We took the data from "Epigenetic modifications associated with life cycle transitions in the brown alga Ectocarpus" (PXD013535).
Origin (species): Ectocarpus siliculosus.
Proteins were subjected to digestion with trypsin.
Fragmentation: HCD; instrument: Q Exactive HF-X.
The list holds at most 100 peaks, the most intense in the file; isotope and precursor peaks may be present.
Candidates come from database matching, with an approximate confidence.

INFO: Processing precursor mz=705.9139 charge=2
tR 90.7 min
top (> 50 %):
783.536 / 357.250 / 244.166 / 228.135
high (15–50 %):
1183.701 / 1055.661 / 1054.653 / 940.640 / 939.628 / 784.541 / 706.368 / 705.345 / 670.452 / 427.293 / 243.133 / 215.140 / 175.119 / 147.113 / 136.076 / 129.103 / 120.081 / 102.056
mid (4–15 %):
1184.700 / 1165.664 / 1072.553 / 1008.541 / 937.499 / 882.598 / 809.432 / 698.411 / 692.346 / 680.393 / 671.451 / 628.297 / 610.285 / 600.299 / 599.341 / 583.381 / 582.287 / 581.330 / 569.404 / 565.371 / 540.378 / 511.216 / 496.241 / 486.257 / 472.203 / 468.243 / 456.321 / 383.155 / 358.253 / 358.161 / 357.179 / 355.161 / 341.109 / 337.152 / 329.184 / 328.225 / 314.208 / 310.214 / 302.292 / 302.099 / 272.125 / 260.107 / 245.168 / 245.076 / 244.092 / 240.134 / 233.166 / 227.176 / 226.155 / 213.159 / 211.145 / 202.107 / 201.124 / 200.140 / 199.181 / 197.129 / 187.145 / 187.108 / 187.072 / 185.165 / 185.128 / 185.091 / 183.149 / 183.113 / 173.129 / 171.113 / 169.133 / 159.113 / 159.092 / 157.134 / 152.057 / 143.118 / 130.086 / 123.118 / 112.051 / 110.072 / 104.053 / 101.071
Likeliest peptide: GGLEDGVLTLVLPK
ID confidence: high
Elemental formula: C64H111N15O20
Bond coverage: 11 of 13
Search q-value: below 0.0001
Source protein: SHSP domain-containing protein (Esi_0067_0009, D7G5P0)
Organism: Ectocarpus siliculosus
Precursor neutral mass: 1409.813 Da
Residues the ladder does not order: G1-L3
Annotated peaks: 102.056 [imm(E)]; 129.103 [y1-H2O]; 130.086 [y1-NH3]; 143.118 [internal GL-CO]; 147.113 [y1]; 171.113 [internal GL]; 183.149 [internal LP-CO]; 185.165 [internal VL-CO]; 187.145 [internal LT-CO]; 197.129 [internal LT-H2O]; 200.140 [a3]; 211.145 [internal LP]; 213.159 [internal VL]; 215.140 [internal LT]; 226.155 [y2-H2O]; 228.135 [b3]; 243.133 [internal LE]; 244.166 [y2]; 245.076 [internal ED]; 245.168 [y2 iso1]; 272.125 [internal DGV]; 302.099 [internal EDG]; 310.214 [internal VLP]; 314.208 [internal VLT]; 328.225 [internal LTL]; 329.184 [a4]; 357.179 [b4]; 357.250 [y3]; 358.161 [internal LED]; 358.253 [y3 iso1]; 427.293 [internal VLTL]; 456.321 [y4]; 472.203 [b5]; 511.216 [b6-H2O]; 569.404 [y5]; 600.299 [a7]; 610.285 [b7-H2O]; 628.297 [b7]; 670.452 [y6]; 671.451 [y6 iso1]; 783.536 [y7]; 784.541 [y7 iso1]; 882.598 [y8]; 937.499 [b10-H2O]; 939.628 [y9]; 1054.653 [y10]; 1055.661 [y10 iso1]; 1183.701 [y11]; 1184.700 [y11 iso1]